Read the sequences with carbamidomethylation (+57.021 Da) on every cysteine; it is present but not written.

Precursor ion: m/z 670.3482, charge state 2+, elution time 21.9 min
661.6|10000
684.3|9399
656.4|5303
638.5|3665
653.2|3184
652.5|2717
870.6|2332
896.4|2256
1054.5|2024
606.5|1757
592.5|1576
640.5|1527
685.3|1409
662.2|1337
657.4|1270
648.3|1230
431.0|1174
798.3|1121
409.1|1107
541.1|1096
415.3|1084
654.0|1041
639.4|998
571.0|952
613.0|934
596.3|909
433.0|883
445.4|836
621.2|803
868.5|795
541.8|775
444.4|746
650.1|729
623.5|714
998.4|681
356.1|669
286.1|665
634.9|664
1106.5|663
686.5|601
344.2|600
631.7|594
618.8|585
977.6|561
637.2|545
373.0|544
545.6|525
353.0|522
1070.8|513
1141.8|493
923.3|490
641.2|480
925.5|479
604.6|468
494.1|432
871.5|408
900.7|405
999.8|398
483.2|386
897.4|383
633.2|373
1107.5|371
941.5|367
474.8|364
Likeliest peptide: REEPGDPDLRR
Certainty: confident
Formula: C54H90N20O20; Monoisotopic mass: 1338.6640 Da; Explained intensity: 44%
Identified fragments: [(444.4, "y3+"), (656.4, "y5+"), (925.5, "y8+"), (1054.5, "y9+"), (592.5, "y10++"), (286.1, "b2+"), (415.3, "b3+"), (684.3, "b6+"), (896.4, "b8+"), (661.6, "precursor-H2O++"), (657.4, "y5+ M+1"), (685.3, "b6+ M+1"), (897.4, "b8+ M+1")]

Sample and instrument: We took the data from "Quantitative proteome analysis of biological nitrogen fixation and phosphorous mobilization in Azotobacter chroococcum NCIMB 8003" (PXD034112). Sample details: organism: Azotobacter chroococcum; strain: NCIMB 8003; material: cells. Digest: trypsin. The measurements used Orbitrap Fusion as the mass spectrometer and CID for fragmentation. Fragment masses are of low resolution, good to about 0.5 m/z.